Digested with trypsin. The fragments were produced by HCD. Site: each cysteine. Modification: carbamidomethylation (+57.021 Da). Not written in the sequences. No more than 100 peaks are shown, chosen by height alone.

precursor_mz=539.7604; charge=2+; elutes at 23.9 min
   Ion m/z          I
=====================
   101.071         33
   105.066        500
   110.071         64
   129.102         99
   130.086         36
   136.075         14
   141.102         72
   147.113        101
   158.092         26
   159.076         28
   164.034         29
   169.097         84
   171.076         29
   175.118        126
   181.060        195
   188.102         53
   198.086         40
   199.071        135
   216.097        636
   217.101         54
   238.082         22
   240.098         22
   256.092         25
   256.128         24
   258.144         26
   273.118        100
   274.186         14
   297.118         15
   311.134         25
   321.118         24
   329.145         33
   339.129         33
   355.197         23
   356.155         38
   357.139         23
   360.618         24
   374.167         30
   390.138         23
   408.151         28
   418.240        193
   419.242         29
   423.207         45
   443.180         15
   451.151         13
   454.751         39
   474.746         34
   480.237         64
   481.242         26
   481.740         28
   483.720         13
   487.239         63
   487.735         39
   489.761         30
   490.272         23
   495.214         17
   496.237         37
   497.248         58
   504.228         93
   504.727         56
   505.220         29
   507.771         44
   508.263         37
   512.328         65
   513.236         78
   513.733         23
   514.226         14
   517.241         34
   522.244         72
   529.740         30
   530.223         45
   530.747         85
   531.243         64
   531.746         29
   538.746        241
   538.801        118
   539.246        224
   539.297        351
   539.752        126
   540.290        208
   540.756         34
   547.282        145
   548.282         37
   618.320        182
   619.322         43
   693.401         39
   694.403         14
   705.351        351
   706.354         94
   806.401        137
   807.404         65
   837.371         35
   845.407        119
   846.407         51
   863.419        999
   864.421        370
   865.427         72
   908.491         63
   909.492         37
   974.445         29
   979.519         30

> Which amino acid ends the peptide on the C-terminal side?
Arginine, R.

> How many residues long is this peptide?
A total of 11 residues.

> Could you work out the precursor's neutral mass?
The value is 1077.506 Da, the product of (m/z − 1.00728) and 2.

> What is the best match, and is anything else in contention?
SQGTSAEGSVR (99%)

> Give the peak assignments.
Imm-Q 101.071
y1-NH3 158.092
int. GT 159.076
y1 175.118
a2 188.102
b2-H2O 198.086
b2-NH3 199.071
b2 216.097
b2 13C 217.101
b3-NH3 256.092
b3 273.118
y2 274.186
b4-H2O 356.155
b4-NH3 357.139
b4 374.167
y4 418.240
y4 13C 419.242
y9-H2O²⁺ 423.207
y10-H2O²⁺ 487.239
y10²⁺ 496.237
b6-H2O 514.226
y5 547.282
y5 13C 548.282
y6 618.320
y6 13C 619.322
y7 705.351
y7 13C 706.354
y8 806.401
y8 13C 807.404
y9-H2O 845.407
y9-H2O 13C 846.407
y9 863.419
y9 13C 864.421
y9 13C2 865.427
y10-NH3 974.445

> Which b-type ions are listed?
b2, b3 and b4.